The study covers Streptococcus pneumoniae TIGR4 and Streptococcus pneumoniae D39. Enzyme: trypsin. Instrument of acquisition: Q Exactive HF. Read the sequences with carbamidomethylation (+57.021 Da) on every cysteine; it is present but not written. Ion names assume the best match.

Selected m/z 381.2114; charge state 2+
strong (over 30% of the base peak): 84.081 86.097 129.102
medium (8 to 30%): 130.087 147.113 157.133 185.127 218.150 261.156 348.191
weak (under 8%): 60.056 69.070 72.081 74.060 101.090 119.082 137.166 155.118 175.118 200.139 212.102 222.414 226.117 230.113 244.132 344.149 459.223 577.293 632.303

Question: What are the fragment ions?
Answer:
74.06 imm(T)
84.08 imm(K-NH3)
86.10 imm(L/I)
129.10 y1-H2O
130.09 y1-NH3
147.11 y1
157.13 a2
185.13 b2
230.11 y4-NH3++
244.13 y2-NH3
261.16 y2
348.19 y3
459.22 y4-NH3
577.29 y5

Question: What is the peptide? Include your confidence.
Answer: IATQSNK (95%)

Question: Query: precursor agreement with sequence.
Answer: Computed m/z 381.2112, giving +0.4 ppm error.

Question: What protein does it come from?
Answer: Aminopeptidase PepS (pepS, A0A0H2ZQA9, Streptococcus pneumoniae), residues 135 to 141.

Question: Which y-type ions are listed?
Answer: y1, y2, y3 and y5.

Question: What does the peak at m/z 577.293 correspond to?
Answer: What appears at m/z 577.293 is y5, namely the last 5 residues (TQSNK), charge 1+.